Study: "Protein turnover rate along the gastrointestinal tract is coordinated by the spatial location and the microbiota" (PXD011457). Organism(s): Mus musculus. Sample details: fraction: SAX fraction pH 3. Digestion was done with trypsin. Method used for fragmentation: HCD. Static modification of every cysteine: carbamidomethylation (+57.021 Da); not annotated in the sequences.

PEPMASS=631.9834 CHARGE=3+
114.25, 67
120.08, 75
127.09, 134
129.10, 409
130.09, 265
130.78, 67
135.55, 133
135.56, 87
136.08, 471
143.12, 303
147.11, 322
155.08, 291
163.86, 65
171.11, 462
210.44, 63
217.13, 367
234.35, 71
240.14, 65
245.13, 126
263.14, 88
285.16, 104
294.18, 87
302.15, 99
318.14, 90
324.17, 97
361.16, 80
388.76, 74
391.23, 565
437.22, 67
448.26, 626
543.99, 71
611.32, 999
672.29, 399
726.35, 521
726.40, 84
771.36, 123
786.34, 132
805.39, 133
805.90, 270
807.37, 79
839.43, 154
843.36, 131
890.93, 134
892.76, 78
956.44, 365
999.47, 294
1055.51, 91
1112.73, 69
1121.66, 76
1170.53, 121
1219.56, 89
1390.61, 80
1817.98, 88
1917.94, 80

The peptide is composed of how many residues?
The peptide is 17 residues long.

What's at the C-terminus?
Lysine (K)

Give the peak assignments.
120.08	F immonium
127.09	int(GP-CO)
129.10	y1-H2O
130.09	y1-NH3
136.08	Y immonium
143.12	a2
147.11	y1
155.08	int(GP)
171.11	b2
217.13	int(PF-CO)
245.13	int(PF)
285.16	b3
294.18	y2
302.15	int(GPF)
318.14	int(YGP)
391.23	y3
448.26	y4
611.32	y5
672.29	int(PSRSED)
726.35	y6
805.39	y14++
839.43	y7
890.93	y16++
956.44	b9
1055.51	b10

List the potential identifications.
#1 LGNPSRSEDVLDYGPFK, probability 99%

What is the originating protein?
Dolichyl-diphosphooligosaccharide--protein glycosyltransferase subunit 1 (Rpn1, Q91YQ5), residues 189 to 205.